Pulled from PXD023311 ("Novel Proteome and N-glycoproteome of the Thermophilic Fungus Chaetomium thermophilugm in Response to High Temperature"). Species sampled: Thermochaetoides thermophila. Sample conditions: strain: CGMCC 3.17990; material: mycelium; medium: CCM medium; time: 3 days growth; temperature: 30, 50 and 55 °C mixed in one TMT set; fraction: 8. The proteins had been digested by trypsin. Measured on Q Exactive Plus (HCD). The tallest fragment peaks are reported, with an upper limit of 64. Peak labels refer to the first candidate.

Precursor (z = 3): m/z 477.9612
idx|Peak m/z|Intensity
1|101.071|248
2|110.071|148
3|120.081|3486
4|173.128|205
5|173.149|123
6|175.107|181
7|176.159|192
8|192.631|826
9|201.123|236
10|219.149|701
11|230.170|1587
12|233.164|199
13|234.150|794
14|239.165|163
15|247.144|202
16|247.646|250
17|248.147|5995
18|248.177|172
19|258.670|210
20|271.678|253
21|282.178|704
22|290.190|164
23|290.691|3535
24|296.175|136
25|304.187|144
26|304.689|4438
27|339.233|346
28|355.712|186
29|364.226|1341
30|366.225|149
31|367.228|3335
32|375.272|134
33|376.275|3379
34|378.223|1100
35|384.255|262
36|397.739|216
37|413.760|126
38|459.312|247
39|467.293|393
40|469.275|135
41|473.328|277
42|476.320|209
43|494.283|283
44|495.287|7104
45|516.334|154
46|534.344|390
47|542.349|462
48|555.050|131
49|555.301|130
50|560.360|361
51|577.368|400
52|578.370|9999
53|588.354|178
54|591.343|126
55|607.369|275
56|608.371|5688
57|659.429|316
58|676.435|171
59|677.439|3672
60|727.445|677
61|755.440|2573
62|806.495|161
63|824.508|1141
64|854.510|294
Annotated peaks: 376.275 [y(1) +K[TMT6plex]], 239.165 [y(2)²⁺ +T], 578.370 [y(3) +T], 677.439 [y(4) +V], 824.508 [y(5) +F], 367.228 [b(1) +[TMT6plex]-H], 495.287 [b(2) +Q], 248.147 [b(2)²⁺], 608.371 [b(3) +L], 304.689 [b(3)²⁺], 755.440 [b(4) +F], 378.223 [b(4)²⁺], 854.510 [b(5) +V], 459.312 [y(2)-H2O], 560.360 [y(3)-H2O], 659.429 [y(4)-H2O], 806.495 [y(5)-H2O], 591.343 [b(3)-NH3], 296.175 [b(3)-NH3²⁺], 469.275 [b(6)-H2O²⁺], 339.233 [a(1)], 467.293 [a(2)], 727.445 [a(4)], 173.128 [internal VT-CO], 201.123 [internal VT], 219.149 [internal FV-CO], 247.144 [internal FV], 101.071 [Imm-Q], 110.071 [Imm-H], 120.081 [Imm-F], 230.170 [whole tag]
Sequence: [TMT6plex]-HQLFVTTK[TMT6plex]
Chance of being right: 99%
Modifications: a TMT 6/10/11-plex tag on the N-terminus and a TMT 6/10/11-plex tag on K8; Molecular formula: C61[13C]8H112N14[15N]2O16; Calculated mass: 1430.8651 Da; Precursor error: -2.3 ppm; Intensity explained: 82%; Bonds covered: 7 of 7; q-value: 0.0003; Order not shown by the fragments: none